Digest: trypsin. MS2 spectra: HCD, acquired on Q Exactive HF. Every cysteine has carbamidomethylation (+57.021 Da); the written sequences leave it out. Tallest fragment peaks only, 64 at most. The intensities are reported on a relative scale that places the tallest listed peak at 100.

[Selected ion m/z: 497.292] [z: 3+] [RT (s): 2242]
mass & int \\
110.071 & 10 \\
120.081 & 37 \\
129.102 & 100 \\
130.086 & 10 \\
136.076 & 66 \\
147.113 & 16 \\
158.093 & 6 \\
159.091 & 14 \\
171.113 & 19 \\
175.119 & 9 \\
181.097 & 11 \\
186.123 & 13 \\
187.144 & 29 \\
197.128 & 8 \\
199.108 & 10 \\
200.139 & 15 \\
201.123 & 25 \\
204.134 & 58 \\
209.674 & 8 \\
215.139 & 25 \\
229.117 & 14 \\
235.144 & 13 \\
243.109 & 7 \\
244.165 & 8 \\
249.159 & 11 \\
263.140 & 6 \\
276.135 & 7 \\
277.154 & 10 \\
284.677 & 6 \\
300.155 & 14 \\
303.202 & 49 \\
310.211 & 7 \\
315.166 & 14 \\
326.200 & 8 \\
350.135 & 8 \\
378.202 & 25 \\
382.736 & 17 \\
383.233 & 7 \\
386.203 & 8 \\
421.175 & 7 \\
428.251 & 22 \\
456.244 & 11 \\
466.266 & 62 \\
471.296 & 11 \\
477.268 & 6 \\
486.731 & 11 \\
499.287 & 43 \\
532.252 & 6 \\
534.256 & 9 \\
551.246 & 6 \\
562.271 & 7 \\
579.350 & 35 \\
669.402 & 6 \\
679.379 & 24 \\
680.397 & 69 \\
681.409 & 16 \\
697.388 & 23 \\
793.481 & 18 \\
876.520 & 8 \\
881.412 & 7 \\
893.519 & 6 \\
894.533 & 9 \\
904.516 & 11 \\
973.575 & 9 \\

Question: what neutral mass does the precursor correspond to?
First m/z − 1.00728, then × 3: 1488.854 Da.

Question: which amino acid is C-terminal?
Lysine (K).

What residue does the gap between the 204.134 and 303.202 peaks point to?
The spacing comes out at 99.068. That corresponds to valine (V), residue mass 99.068.

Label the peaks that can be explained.
147.113 is y1+ +K, 204.134 is y2+ +G, 303.202 is y3+ +V, 466.266 is y4+ +Y, 579.350 is y5+ +L, 680.397 is y6+ +T, 793.481 is y7+ +L, 894.533 is y8+ +T, 200.139 is b2+ +AK, 315.166 is b3+ +D, 428.251 is b4+ +I, 499.287 is b5+ +A, 697.388 is b7+ +PT, 129.102 is y1-H2O+, 130.086 is y1-NH3+, 186.123 is y2-H2O+, 876.520 is y8-H2O+, 973.575 is y9-H2O+, 679.379 is b7-H2O+, 471.296 is a5+, 171.113 is PT-CO internal, 181.097 is PT-H2O internal, 187.144 is TL-CO internal, 197.128 is TL-H2O internal, 199.108 is PT internal, 201.123 is DI-CO internal, 215.139 is TL internal, 229.117 is DI internal, 235.144 is YV-CO internal, 249.159 is LY-CO internal, 263.140 is YV internal, 277.154 is LY internal, 300.155 is DIA internal, 378.202 is TLY internal, 477.268 is TLYV internal, 136.076 is immonium Y

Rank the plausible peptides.
AKDIAPTLTLYVGK, secure, 99%